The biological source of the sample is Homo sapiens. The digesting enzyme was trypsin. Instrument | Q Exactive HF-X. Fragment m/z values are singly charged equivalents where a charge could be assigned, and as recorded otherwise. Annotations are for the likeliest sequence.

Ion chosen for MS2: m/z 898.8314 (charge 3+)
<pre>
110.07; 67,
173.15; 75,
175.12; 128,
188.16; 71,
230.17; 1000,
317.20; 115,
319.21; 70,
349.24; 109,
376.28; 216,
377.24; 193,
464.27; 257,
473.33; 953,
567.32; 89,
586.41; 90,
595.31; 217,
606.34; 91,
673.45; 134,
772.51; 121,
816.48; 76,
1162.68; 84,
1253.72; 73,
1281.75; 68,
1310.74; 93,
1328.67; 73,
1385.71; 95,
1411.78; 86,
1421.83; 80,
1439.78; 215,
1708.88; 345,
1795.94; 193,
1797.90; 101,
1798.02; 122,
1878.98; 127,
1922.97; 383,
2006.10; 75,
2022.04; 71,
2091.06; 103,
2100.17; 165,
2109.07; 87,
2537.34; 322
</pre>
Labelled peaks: 376.28 = y1 +K(+229.16), 473.33 = y2 +P, 586.41 = y3 +L, 673.45 = y4 +S, 772.51 = y5 +V, 2100.17 = y16, 377.24 = b1 +(+229.16)-F, 464.27 = b2 +S, 595.31 = b3 +M, 1253.72 = b7, 1310.74 = b8 +G, 1439.78 = b9 +E, 1708.88 = b12 +GPD, 1922.97 = b14 +VD, 2022.04 = b15 +V, 2109.07 = b16 +S, 2091.06 = b16-H2O, 349.24 = a1, 567.32 = a3, 1411.78 = a9, 230.17 = whole tag
Best hit: (+229.16)-FSMPGFK(+229.16)GEGPDVDVSLPK(+229.16) (confidence 99%)
Chemical formula: C115[13C]12H199N24[15N]3O34S; Calculated mass: 2693.4707 Da; Mass error: +0.6 ppm; Cleavages seen: 12 of 18; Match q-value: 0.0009; Protein's organism: Homo sapiens; Precursor neutral mass: 2693.472 Da